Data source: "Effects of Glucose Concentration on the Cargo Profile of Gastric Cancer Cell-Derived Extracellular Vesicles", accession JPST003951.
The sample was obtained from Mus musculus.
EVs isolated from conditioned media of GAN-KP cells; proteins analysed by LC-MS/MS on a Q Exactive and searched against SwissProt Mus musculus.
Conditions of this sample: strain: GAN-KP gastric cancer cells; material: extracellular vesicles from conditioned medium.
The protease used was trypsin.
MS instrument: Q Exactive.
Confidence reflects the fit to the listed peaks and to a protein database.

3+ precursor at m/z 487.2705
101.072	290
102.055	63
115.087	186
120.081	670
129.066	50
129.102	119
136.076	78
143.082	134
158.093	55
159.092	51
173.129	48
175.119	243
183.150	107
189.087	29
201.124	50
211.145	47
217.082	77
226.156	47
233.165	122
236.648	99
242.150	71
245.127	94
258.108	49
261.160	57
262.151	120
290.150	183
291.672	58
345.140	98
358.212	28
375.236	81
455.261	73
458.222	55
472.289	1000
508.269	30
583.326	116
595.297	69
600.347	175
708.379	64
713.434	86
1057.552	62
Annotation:
  175.119 y1
  262.151 y2
  375.236 y3
  472.289 y4
  236.648 y4++
  600.347 y5
  713.434 y6
  143.082 b2
  290.150 b3
  158.093 y1-NH3
  245.127 y2-NH3
  358.212 y3-NH3
  455.261 y4-NH3
  583.326 y5-NH3
  291.672 y5-H2O++
  115.087 a2
  173.129 internal-LS-CO
  183.150 internal-PL-CO
  189.087 internal-SE-CO
  201.124 internal-LS
  211.145 internal-PL
  217.082 internal-SE
  233.165 internal-FL-CO
  242.150 internal-QL
  258.108 internal-EQ
  261.160 internal-FL
  345.140 internal-SEQ
  458.222 internal-LSEQ
  101.072 imm(Q)
  102.055 imm(E)
  120.081 imm(F)
Candidate sequences:
1. AAFLSEQLQPLSR | confident
Molecular formula: C65H106N18O20
Error: +4.5 ppm
Intensity explained: 89%
Protein match: Integrin alpha-3 (Itga3, Q62470)
Location: 630-642
Observed mass: 1458.790 Da
Stretches of unproven order: L4-Q7